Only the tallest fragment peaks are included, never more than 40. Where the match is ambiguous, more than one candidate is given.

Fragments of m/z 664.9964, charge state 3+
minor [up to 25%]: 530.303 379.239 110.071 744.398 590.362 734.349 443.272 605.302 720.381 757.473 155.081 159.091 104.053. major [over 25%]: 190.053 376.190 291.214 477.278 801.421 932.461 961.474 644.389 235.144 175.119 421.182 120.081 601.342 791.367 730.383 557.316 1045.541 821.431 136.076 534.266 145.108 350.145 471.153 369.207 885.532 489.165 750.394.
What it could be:
* (ac)-M(ox)ESTLSAGIIMAEALQNR, strong, 90%
Elemental formula: C82H141N23O30S2 | Precursor mass error: +0.9 ppm | Backbone bonds with an ion: 8 of 17 | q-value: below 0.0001 | Protein match: Glucose-6-phosphatase 3 (G6pc3, Q6NSQ9) | Organism: Mus musculus
Peak annotations: 190.053 (b1), 801.421 (y7), 932.461 (y8), 175.119 (y1), 601.342 (y5), 730.383 (y6), 1045.541 (y9), 489.165 (b4-18), 530.303 (y4), 104.053 (M immonium)

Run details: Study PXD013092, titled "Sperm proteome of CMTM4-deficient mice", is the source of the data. The sample is from Mus musculus. The sample: material: sperm; itraq mix: Cmtm4 knockout and wild type. Cleaved with trypsin. Run on Q Exactive.